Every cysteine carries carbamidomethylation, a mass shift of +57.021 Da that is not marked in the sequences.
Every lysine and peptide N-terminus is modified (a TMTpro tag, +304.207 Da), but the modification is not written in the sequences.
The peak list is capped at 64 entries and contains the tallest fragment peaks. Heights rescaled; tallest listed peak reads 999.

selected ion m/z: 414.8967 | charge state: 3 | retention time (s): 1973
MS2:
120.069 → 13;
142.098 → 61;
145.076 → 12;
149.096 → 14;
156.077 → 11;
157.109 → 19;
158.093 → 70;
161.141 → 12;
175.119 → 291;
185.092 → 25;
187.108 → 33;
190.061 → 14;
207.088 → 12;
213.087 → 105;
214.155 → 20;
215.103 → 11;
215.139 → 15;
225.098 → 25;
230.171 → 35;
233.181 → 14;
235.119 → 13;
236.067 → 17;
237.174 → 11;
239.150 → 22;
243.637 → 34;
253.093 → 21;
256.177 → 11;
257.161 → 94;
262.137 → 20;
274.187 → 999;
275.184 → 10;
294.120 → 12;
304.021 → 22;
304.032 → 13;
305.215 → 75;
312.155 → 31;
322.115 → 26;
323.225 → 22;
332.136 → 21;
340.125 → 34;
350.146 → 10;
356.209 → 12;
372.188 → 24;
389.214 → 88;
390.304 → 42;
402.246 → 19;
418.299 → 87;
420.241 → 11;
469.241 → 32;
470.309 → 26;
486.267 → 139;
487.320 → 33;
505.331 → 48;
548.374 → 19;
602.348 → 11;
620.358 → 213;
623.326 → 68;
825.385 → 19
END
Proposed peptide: LSDHPDVR, probability 99%
PTMs: only the fixed ones
Mass error: -0.5 ppm
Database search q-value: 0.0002
What each peak is: 157.109 = y1-H2O, 158.093 = y1-NH3, 175.119 = y1, 185.092 = internal PD-CO, 187.108 = internal DV-CO, 213.087 = internal PD, 215.103 = internal DV, 225.098 = internal DH-CO, 235.119 = internal HP, 243.637 = y4++, 253.093 = internal DH, 256.177 = y2-H2O, 257.161 = y2-NH3, 274.187 = y2, 305.215 = whole tag, 312.155 = internal PDV, 322.115 = internal SDH-H2O, 340.125 = internal SDH, 350.146 = internal DHP, 372.188 = y3-NH3, 389.214 = y3, 390.304 = a1, 418.299 = b1, 469.241 = y4-NH3, 486.267 = y4, 487.320 = b2-H2O, 505.331 = b2, 602.348 = b3-H2O, 620.358 = b3, 623.326 = y5, 825.385 = y7

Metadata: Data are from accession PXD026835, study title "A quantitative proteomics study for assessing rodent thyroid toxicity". Source species: Rattus norvegicus. The sample: strain: Wistar (RjHan:WI), male; material: liver; fraction: 1. Proteolysis: trypsin. Acquisition details: instrument Q Exactive HF, fragmentation HCD.